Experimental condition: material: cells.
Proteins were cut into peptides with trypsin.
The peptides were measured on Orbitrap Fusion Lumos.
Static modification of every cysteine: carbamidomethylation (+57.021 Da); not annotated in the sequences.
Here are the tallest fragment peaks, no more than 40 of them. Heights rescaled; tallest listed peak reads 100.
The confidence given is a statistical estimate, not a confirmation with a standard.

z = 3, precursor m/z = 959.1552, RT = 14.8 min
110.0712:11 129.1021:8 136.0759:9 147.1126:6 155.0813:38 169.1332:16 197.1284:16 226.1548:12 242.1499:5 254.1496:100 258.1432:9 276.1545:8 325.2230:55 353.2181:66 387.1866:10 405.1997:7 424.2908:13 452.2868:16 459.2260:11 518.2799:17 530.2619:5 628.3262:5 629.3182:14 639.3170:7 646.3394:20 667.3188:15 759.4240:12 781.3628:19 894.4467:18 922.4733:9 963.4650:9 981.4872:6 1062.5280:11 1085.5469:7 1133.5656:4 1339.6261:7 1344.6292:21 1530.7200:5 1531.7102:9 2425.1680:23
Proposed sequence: VPGVVPVFDAHNLSVGSDYYIQLEEK
Estimated confidence: firm
Calculated mass: 2874.4440 Da
Matched intensity: 81%
Cleavages seen: 13 of 25
Neutral mass: 2874.444 Da
Assignments:
mz,ion
254.1496,b3+
353.2181,b4+
325.2230,a4+
155.0813,internal PG
1344.6292,y11+
646.3394,y5+
518.2799,y4+
169.1332,a2+
197.1284,b2+
452.2868,b5+
667.3188,internal PVFDAH
629.3182,y5-NH3+
424.2908,a5+
226.1548,a3+
759.4240,y6+
459.2260,internal PVFD
110.0712,H immonium
387.1866,y3-H2O+
258.1432,y2-H2O+
136.0759,Y immonium
276.1545,y2+
129.1021,y1-H2O+
405.1997,y3+
1085.5469,y8+
147.1126,y1+
530.2619,internal PVFDA
242.1499,internal IQ
1530.7200,y13+
628.3262,y5-H2O+